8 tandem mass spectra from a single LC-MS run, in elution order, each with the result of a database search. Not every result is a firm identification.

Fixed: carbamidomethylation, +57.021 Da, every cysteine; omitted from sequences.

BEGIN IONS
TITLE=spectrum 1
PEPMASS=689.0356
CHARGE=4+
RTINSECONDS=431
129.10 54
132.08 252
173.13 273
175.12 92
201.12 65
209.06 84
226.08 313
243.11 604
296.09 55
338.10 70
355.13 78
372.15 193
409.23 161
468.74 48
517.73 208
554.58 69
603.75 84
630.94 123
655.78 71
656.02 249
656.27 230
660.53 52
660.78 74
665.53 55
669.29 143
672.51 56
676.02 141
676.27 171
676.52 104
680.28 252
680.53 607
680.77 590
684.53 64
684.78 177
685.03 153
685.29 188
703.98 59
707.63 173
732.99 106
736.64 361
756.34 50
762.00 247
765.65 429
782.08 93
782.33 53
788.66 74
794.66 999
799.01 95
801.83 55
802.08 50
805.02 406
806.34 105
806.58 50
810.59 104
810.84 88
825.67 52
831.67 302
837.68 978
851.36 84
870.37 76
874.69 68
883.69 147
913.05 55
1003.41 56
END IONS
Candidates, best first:
* NQESSSDDQTPSRDGDSQSRS[+79.9663]PHR (75%)
* NQESSSDDQTPSRDGDSQS[+79.9663]RSPHR (10%)
* NQESSSDDQTPSRDGDS[+79.9663]QSRSPHR (10%)
The site of the modification is ambiguous.
Protein's organism: Mus musculus; Neutral mass: 2752.113 Da
Peaks accounted for for the leading candidate:
  794.66 y21+++
  837.68 y22+++
  243.11 b2
  765.65 y20+++
  736.64 y19+++
  226.08 b2-NH3
  517.73 y8++
  372.15 b3
  685.29 prec-NH3++++ 13C2
  684.78 prec-NH3++++
  707.63 y18+++
  409.23 y3
  685.03 prec-NH3++++ 13C
  669.29 y17+++
  630.94 y16+++
  175.12 y1
  603.75 y10++
  355.13 b3-NH3
  660.78 y23++++ 13C
  554.58 y14+++
  684.53 prec-H2O++++
  660.53 y23++++
  468.74 y8-H3PO4++

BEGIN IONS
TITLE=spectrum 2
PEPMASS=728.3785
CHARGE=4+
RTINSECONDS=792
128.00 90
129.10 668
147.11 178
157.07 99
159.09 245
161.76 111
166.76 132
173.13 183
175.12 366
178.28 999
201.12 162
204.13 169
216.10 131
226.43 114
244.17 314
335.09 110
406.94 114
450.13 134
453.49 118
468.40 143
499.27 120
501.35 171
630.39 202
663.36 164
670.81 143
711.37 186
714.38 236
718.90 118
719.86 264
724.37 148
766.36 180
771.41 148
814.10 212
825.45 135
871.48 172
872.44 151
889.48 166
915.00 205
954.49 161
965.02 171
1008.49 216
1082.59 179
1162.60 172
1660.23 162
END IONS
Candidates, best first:
* VTLGHEESQTSSLLHKDTTSQEVVKR picked at isotope +1 (85%)
Intensity explained: 21%; Bond coverage: 8 of 25; Protein's organism: Mus musculus; Neutral mass: 2909.485 Da (M+1 peak); Residues the ladder does not order: V1-T2, L3-E7, S8-Q9, T10-L14, H15-K16, D17-Q21, V23-K25
Peaks accounted for:
  175.12 y1
  714.38 y12++
  630.39 y5
  173.13 a2
  766.36 b7
  1162.60 y10
  501.35 y4
  965.02 y17++
  201.12 b2

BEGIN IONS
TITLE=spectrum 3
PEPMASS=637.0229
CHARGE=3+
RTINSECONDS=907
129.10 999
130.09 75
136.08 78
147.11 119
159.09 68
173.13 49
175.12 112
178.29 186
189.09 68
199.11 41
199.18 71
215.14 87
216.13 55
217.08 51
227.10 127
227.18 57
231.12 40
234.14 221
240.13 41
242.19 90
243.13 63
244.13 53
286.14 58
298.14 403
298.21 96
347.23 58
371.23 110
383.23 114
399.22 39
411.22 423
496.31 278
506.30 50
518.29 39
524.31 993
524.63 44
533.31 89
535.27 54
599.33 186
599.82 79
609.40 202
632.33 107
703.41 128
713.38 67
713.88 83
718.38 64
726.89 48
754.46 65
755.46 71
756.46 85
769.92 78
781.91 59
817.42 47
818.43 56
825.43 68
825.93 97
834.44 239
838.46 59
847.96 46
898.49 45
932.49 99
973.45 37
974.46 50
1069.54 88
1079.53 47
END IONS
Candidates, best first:
* IKEILDKHNN[+0.9840]GIWISK (95%)
Intensity explained: 44%; Bond coverage: 14 of 15; Protein's organism: Mus musculus; Neutral mass: 1908.047 Da; Residues the ladder does not order: L5-D6
Peaks accounted for:
  129.10 y1-H2O
  834.44 y14++
  234.14 y2
  599.33 y10++
  703.41 y6
  147.11 y1
  371.23 b3
  632.33 b11++
  932.49 y8
  825.93 y14-NH3++
  242.19 b2
  533.31 y4
  1069.54 y9
  713.88 y12++ 13C
  769.92 y13++
  130.09 y1-NH3
  159.09 immonium W
  825.43 y14-H2O++
  713.38 y12++
  781.91 b13++
  838.46 b14++
  286.14 int. N[+0.9840]GI
  347.23 y3
  818.43 y7
  216.13 y2-H2O
  535.27 y9++
  898.49 y15++

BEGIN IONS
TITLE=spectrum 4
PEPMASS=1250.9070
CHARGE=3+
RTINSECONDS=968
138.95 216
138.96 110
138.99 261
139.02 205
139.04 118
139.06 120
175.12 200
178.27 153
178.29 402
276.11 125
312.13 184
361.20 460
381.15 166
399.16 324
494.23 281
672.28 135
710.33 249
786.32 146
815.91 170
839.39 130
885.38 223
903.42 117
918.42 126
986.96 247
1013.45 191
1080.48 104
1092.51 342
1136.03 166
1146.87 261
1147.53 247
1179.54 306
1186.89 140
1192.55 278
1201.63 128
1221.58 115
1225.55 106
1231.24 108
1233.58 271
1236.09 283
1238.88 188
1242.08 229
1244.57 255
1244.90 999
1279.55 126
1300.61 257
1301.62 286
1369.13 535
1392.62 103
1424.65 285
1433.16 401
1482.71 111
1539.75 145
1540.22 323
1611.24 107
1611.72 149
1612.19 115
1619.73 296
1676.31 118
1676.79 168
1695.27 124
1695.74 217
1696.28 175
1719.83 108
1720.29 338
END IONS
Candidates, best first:
* SSHSICNVQHELSSPNPAQKESREENWQEWR picked at isotope +1 (99%)
Intensity explained: 60%; Bond coverage: 19 of 30; Protein's organism: Mus musculus; Neutral mass: 3749.699 Da (M+1 peak); Residues the ladder does not order: P15-N16, P17-Q19, K20-E21, S22-E25, N26-E29
Peaks accounted for:
  1244.90 prec-NH3+++
  1369.13 y22++
  361.20 y2
  1433.16 y23++
  1092.51 y17++
  399.16 b4
  1179.54 y19++
  1619.73 y26++
  1424.65 y23-NH3++
  1236.09 y20++
  494.23 b5-H2O
  1192.55 y29+++
  1146.87 y28+++
  1300.61 y21++
  1244.57 prec-H2O+++
  710.33 y10++
  986.96 y15++
  885.38 b8
  175.12 y1
  1013.45 b9
  312.13 b3
  1676.79 y12
  381.15 b4-H2O
  1136.03 y18++
  786.32 b7
  672.28 b6
  1279.55 b11
  918.42 y6
  1695.27 b29++
  1676.31 y27++
  1482.71 y24++
  1611.24 y26-NH3++
  1392.62 b12

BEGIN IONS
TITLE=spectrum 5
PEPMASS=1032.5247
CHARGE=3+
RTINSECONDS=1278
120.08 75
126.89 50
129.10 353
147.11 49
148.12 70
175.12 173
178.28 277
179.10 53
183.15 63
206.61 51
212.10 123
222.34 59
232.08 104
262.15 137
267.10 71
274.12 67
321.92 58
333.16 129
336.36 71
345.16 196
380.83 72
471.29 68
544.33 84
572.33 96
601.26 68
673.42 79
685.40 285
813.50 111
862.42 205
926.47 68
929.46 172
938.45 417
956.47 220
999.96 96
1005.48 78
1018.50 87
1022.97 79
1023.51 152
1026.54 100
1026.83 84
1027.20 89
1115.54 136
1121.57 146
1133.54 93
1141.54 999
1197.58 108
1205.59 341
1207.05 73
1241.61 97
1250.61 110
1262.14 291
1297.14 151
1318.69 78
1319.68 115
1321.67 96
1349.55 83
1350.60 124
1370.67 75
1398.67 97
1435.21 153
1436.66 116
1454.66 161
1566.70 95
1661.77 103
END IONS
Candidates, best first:
* KVACLIKPSVSISFNGERMDIQAGSACR picked at isotope +1 (90%)
Intensity explained: 39%; Bond coverage: 9 of 27; Neutral mass: 3094.552 Da (M+1 peak); Residues the ladder does not order: K1-V2, P8-V10, S11-D20, I21-C27
Peaks accounted for:
  1141.54 y21++
  1205.59 y22++
  1262.14 y23++
  685.40 b6
  956.47 y26+++
  862.42 y8
  345.16 int. ACL
  175.12 y1
  813.50 b7
  1026.54 prec-NH3+++
  1398.67 y25++
  999.96 y18++
  572.33 b5
  544.33 a5
  1318.69 y24++
  120.08 immonium F

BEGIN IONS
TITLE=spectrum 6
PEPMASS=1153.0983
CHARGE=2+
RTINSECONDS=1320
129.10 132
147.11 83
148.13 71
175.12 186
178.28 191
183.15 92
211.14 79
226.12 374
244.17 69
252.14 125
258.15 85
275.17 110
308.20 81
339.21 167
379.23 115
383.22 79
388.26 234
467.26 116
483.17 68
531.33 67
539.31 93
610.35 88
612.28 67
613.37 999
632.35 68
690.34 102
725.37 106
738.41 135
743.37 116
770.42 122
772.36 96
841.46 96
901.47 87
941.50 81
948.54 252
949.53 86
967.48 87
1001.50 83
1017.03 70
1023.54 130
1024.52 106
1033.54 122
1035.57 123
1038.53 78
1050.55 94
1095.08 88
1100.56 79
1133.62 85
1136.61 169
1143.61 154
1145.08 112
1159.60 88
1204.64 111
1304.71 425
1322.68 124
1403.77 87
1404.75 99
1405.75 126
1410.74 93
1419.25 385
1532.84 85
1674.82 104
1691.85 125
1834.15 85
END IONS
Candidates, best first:
* DGVSDGQLKTVAN[+0.9840]YEIPQLQK picked at isotope +1 (90%)
Intensity explained: 35%; Bond coverage: 10 of 20; Protein's organism: Mus musculus; Neutral mass: 2304.182 Da (M+1 peak); Residues the ladder does not order: G2-V3, S4-L8, A12-I16, P17-Q18
Peaks accounted for:
  613.37 y5
  388.26 y3
  339.21 int. IPQ
  1143.61 prec-H2O++
  129.10 y1-H2O
  1405.75 y12 13C
  467.26 int. PQLQ
  1204.64 y10
  275.17 y2
  1674.82 b16-NH3
  1404.75 y12
  772.36 b8
  1095.08 y20++
  1532.84 y13
  258.15 y2-NH3
  1001.50 b10
  147.11 y1
  1100.56 b11
  1017.03 y18++

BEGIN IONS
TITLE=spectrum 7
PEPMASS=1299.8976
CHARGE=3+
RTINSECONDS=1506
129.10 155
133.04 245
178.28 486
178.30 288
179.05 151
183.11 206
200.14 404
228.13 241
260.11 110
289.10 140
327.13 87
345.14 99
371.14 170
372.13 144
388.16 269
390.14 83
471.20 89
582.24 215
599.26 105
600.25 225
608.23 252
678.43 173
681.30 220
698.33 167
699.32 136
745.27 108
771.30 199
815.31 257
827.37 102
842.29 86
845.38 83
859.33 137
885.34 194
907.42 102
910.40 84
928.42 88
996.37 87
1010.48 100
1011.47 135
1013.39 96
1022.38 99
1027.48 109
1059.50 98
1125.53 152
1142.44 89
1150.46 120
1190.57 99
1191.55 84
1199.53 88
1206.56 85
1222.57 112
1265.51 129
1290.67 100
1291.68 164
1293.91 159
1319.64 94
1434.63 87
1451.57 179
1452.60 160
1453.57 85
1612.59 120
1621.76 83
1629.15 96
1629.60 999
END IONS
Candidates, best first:
* QVCQTVETVYKDLCVQSEVPTCEEQNYKDGEC picked at isotope +2 (85%)
Intensity explained: 57%; Bond coverage: 10 of 31; Protein's organism: Mus musculus; Neutral mass: 3896.671 Da (M+2 peak); Residues the ladder does not order: Q1-V2, Q4-E7, T8-V19, P20-E23, K28-E31
Peaks accounted for:
  1629.60 y13
  200.14 a2
  388.16 b3
  815.31 y13++
  608.23 y5
  133.04 immonium C(cam)
  228.13 b2
  600.25 b5-NH3
  771.30 y6
  885.34 y7
  371.14 b3-NH3
  698.33 b6-H2O
  1125.53 b19-NH3++
  179.05 y1
  372.13 int. CQT-H2O
  289.10 int. CQ
  699.32 b6-NH3
  1011.47 b17-NH3++
  1612.59 y13-NH3
  260.11 int. VC
  1027.48 b9-H2O
  599.26 b5-H2O
  827.37 b7-H2O
  345.14 int. QSE
  1013.39 y8
  1319.64 b11-NH3
  1142.44 y9
  928.42 b8-H2O
  327.13 int. QSE-H2O
  996.37 y8-NH3
  390.14 int. CQT
  845.38 b7

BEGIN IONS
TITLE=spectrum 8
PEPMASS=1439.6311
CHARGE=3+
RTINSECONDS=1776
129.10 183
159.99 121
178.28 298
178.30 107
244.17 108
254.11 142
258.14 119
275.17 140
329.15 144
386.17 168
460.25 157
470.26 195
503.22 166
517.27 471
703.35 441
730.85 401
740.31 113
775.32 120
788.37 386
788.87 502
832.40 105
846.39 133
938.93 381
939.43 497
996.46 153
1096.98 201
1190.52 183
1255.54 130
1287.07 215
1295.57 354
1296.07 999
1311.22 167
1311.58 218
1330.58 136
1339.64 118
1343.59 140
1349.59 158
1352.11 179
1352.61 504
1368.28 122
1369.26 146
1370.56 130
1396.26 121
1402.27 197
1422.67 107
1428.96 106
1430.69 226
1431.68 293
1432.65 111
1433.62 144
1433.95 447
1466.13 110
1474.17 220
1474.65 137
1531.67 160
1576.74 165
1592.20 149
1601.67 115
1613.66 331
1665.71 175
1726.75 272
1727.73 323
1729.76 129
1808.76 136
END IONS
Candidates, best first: unknown
Neutral mass: 4315.871 Da

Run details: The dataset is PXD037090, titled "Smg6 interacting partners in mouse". Sampled organism(s): Mus musculus. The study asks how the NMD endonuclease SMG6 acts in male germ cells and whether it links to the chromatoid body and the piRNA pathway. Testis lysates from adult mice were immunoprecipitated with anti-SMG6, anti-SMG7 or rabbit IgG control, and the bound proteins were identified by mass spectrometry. Proteins were subjected to digestion with trypsin. MS instrument: LTQ Orbitrap Elite | fragmentation: HCD.